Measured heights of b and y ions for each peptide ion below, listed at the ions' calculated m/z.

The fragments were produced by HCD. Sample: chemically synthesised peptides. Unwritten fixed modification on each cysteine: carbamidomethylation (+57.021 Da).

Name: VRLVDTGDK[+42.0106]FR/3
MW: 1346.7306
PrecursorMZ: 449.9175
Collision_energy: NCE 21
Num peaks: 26
175.119 13 y1
234.668 1 b4++
246.650 23 y3++
256.177 9 b2
292.182 17 b5++
304.164 26 y4++
322.187 72 y2
332.674 58 y5++
342.706 35 b6++
369.261 13 b3
371.216 11 b7++
383.198 49 y6++
428.730 8 b8++
440.712 2 y7++
468.329 42 b4
492.293 65 y3
513.783 6 b9++
583.356 98 b5
607.320 84 y4
624.838 1 y10++
664.341 100 y5
684.404 36 b6
741.425 18 b7
765.389 13 y6
856.452 11 b8
880.416 9 y7

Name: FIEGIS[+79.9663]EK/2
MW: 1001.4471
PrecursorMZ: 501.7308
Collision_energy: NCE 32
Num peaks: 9
147.113 50 y1
261.160 100 b2
276.155 19 y2
390.202 7 b3
443.154 18 y3
447.224 4 b4
613.259 34 y5
742.302 28 y6
855.386 24 y7

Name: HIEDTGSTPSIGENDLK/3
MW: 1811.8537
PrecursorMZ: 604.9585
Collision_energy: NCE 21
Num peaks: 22
147.113 1 y1
251.150 1 b2
260.197 5 y2
370.664 1 b7++
394.711 3 y7++
421.188 1 b8++
469.714 2 b9++
486.753 100 y9++
489.267 1 y4
495.220 5 b4
513.230 2 b10++
537.277 8 y10++
596.267 3 b5
618.309 4 y5
653.289 6 b6
675.331 32 y6
740.321 9 b7
788.415 7 y7
841.369 29 b8
875.447 7 y8
972.500 33 y9
1025.453 3 b10

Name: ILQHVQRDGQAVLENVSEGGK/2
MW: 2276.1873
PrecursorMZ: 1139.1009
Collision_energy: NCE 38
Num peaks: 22
147.113 19 y1
204.134 24 y2
261.156 80 y3
355.234 7 b3
390.198 28 y4
477.230 89 y5
492.293 22 b4
576.299 28 y6
588.318 28 b10++
591.361 21 b5
623.836 100 b11++
673.370 45 b12++
690.342 20 y7
719.420 10 b6
729.912 12 b13++
794.434 31 b14++
819.384 21 y8
851.455 7 b15++
932.468 19 y9
990.548 26 b8
1246.665 19 b11
1345.734 10 b12

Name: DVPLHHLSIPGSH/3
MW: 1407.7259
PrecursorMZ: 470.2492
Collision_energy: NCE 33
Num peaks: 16
156.077 62 y1
199.095 15 y4++
215.103 14 b2
243.109 12 y2
300.130 8 y3
397.183 100 y4
424.225 11 y8++
492.754 26 y9++
510.267 6 y5
549.296 8 y10++
597.299 9 y6
597.823 30 y11++
699.357 1 b6
710.383 8 y7
847.442 8 y8
984.501 1 y9

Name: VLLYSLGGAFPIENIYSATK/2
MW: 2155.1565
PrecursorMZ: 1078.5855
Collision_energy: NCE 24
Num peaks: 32
147.113 3 y1
213.160 19 b2
248.160 7 y2
319.198 5 y3
326.244 28 b3
406.230 14 y4
489.307 8 b4
569.293 14 y5
576.339 14 b5
682.377 4 y6
689.423 14 b6
746.445 7 b7
790.920 2 y15++
796.420 7 y7
803.466 5 b8
834.436 2 y16++
874.503 23 b9
915.967 9 y17++
925.463 8 y8
972.509 6 y18++
1021.572 17 b10
1038.547 2 y9
1135.599 100 y10
1231.708 1 b12
1282.668 50 y11
1353.705 13 y12
1410.726 26 y13
1467.748 58 y14
1580.832 12 y15
1587.878 2 b15
1667.864 15 y16
1830.927 3 y17

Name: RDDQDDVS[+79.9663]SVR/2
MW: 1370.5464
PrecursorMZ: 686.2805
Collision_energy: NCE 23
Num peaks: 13
175.119 23 y1
272.135 19 b2
361.219 63 y3
387.162 46 b3
528.218 23 y4
627.286 49 y5
630.248 54 b5
742.313 31 y6
745.275 100 b6
844.343 21 b7
985.399 23 y8
1100.426 23 y9
1197.442 22 b10

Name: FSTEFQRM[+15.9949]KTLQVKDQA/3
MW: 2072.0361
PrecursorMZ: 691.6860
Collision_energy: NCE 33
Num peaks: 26
218.114 30 y2
235.108 100 b2
333.140 22 y3
336.155 7 b3
461.235 90 y4
465.198 16 b4
560.304 67 y5
636.806 37 b10++
667.366 19 y11++
688.362 33 y6
693.348 5 b11++
731.396 14 y12++
757.377 15 b12++
801.446 28 y7
804.930 31 y13++
806.911 18 b13++
869.451 23 y14++
870.959 15 b14++
902.494 28 y8
919.975 59 y15++
928.472 20 b15++
963.491 43 y16++
1030.589 5 y9
1043.462 7 b8
1171.556 6 b9
1385.688 5 b11

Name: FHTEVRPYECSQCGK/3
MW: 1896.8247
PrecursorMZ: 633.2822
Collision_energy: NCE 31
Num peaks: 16
147.113 5 y1
204.134 10 y2
285.135 56 b2
364.165 9 y3
386.182 3 b3
579.255 3 y5
642.777 3 y10++
692.311 16 y11++
703.812 1 b11++
739.286 3 y6
756.832 16 y12++
767.841 2 b12++
807.356 100 y13++
868.329 2 y7
875.885 3 y14++
1128.445 4 y9

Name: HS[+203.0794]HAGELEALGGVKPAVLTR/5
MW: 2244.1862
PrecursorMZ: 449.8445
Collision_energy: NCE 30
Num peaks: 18
175.119 9 y1
195.129 2 y3++
276.167 11 y2
328.708 9 y6++
389.251 19 y3
392.756 13 y7++
411.672 14 b6++
468.215 11 b7++
470.801 3 y9++
488.319 3 y4
499.311 64 y10++
532.736 22 b8++
555.853 8 y11++
559.356 6 y5
568.254 9 b9++
591.372 6 y12++
656.409 100 y6
784.504 8 y7

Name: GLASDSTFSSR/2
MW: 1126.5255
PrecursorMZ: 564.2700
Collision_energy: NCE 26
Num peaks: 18
171.113 81 b2
175.119 2 y1
242.150 35 b3
262.151 5 y2
329.182 10 b4
349.183 14 y3
443.699 4 y8++
444.209 5 b5
479.217 17 y9++
496.251 21 y4
531.241 2 b6
535.759 2 y10++
597.299 22 y5
632.289 1 b7
684.331 46 y6
799.358 52 y7
886.390 100 y8
957.427 93 y9

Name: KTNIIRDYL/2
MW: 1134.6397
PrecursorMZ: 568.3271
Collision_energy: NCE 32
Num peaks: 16
132.102 3 y1
230.150 5 b2
295.165 2 y2
344.193 1 b3
421.248 7 b7++
457.277 3 b4
502.780 7 b8++
566.293 12 y4
570.361 2 b5
679.377 30 y5
726.462 1 b6
792.461 17 y6
841.489 3 b7
906.504 65 y7
1004.552 2 b8
1007.552 100 y8

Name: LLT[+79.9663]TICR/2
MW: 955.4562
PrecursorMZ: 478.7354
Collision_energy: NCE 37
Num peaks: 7
175.119 32 y1
227.175 52 b2
275.144 2 y4++
335.150 36 y2
408.189 2 b3
448.234 54 y3
549.281 100 y4